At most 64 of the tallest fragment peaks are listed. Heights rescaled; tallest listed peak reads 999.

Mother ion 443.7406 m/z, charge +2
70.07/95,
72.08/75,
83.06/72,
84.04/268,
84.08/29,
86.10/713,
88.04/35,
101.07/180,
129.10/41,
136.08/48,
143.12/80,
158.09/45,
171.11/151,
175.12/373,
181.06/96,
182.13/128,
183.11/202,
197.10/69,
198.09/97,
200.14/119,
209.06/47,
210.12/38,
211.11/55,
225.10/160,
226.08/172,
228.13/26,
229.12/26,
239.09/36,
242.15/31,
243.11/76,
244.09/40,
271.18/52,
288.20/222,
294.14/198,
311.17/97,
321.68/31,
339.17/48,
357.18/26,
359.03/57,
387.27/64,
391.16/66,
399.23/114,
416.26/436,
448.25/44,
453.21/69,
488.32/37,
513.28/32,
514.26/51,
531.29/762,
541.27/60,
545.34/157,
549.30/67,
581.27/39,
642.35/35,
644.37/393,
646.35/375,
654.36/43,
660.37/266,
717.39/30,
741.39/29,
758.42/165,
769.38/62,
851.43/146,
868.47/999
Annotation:
175.12 → y1 +R
288.20 → y2 +I
416.26 → y3 +Q
531.29 → y4 +D
644.37 → y5 +I
758.42 → y6 +N
243.11 → b2 +QN
158.09 → y1-NH3
271.18 → y2-NH3
399.23 → y3-NH3
513.28 → y4-H2O
514.26 → y4-NH3
741.39 → y6-NH3
225.10 → b2-H2O
226.08 → b2-NH3
339.17 → b3-NH3
453.21 → b4-H2O
581.27 → b5-H2O
101.07 → a1
200.14 → internal NI-CO
228.13 → internal NI
229.12 → internal ID
242.15 → internal QI
244.09 → internal DQ
357.18 → internal IDQ
84.04 → imm Q-NH3
86.10 → imm L/I
88.04 → imm D
Proposed peptide: QNIDQIR
Confidence in the match: firm
Precursor mass error: -0.2 ppm; Explained intensity: 53%; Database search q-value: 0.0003; Protein's organism: Nitrososphaera viennensis; Observed mass: 885.467 Da; Stretches of unproven order: none

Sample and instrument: Organism(s): Nitrososphaera viennensis EN76. Sample details: strain: EN76; material: membrane fraction; medium: freshwater medium with ammonium chloride and pyruvate; setting: continuous bioreactor culture; extract: n-dodecyl-beta-D-maltoside solubilised membrane proteins, gel bands. The digestion used trypsin. MS used: Q Exactive HF. Where isotope peaks gave a fragment's charge, it was converted to its singly charged m/z.